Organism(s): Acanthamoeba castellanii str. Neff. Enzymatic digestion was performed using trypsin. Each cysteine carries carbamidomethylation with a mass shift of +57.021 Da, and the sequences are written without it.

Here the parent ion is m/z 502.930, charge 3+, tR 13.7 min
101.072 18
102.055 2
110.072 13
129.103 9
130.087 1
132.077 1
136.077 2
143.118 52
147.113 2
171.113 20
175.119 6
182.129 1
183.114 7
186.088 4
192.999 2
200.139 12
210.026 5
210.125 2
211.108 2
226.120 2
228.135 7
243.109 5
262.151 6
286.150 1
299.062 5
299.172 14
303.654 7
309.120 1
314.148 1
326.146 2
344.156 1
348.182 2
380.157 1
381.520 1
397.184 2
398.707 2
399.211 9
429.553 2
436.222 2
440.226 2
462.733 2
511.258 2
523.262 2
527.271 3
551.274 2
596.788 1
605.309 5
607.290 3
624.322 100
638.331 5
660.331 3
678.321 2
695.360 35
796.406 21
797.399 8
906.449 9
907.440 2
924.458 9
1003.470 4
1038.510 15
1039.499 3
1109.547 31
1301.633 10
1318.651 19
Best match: AVQVANQTAPQHSR
Confidence: 99%
PTMs: none | Theoretical neutral mass: 1505.7699 Da | Matched intensity: 77% | Cleavages seen: 12 of 13 | Source protein: NADbinding domain 4 domain containing protein (ACA1_115880, L8H4L6) | Residues: 437-450 | Measured neutral mass: 1505.768 Da
Assigned peaks: imm(Q) at 101.07; imm(H) at 110.07; a2 at 143.12; b2 at 171.11; y1 at 175.12; internal AN at 186.09; internal VQ-28 at 200.14; internal PQ at 226.12; internal VQ at 228.14; internal NQ at 243.11; y2 at 262.15; b3 at 299.17; internal ANQ at 314.15; internal NQT-18 at 326.15; internal NQT at 344.16; y6(2+) at 348.18; y7(2+) at 398.71; y3 at 399.21; y8(2+) at 462.73; y4 at 527.27; y5-17 at 607.29; y5 at 624.32; y12-17(2+) at 660.33; y6 at 695.36; y7 at 796.41; y8-18 at 906.45; y8-17 at 907.44; y8 at 924.46; y9 at 1038.51; y10 at 1109.55